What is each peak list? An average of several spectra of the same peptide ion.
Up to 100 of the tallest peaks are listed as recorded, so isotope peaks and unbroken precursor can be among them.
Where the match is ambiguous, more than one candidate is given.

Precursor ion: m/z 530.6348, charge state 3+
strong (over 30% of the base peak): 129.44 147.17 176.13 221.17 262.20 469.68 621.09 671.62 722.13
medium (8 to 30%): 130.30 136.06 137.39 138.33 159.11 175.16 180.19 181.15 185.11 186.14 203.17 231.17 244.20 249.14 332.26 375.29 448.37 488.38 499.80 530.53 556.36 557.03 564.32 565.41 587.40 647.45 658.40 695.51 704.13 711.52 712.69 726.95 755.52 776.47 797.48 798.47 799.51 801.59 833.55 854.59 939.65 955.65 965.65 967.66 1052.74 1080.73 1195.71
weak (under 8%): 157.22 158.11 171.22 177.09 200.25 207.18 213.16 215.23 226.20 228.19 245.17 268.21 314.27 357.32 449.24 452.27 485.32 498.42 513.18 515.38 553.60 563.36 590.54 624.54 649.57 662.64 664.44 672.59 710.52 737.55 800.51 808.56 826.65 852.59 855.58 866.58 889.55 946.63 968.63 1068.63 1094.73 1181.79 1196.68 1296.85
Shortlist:
1) FTTELSRPAVILDK [very strong, 99%]
Modifications: none; Chemical formula: C72H120N18O22; Theoretical neutral mass: 1588.8825 Da; Explained intensity: 35%; Bond coverage: 12 of 13
Identified fragments:
- 147.17: y1
- 262.20: y2
- 375.29: y3
- 488.38: y4
- 587.40: y5
- 658.40: y6
- 755.52: y7
- 499.80: y9^2+
- 556.36: y10^2+
- 621.09: y11^2+
- 671.62: y12^2+
- 722.13: y13^2+
- 249.14: b2
- 244.20: y2-H2O
- 357.32: y3-H2O
- 737.55: y7-H2O
- 1094.73: y10-NH3
- 231.17: b2-H2O
- 332.26: b3-H2O
- 221.17: a2
- 564.32: a5

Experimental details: This one is from Zea mays. Ion dissociation was performed by HCD. Fragment tolerance: 0.5 m/z.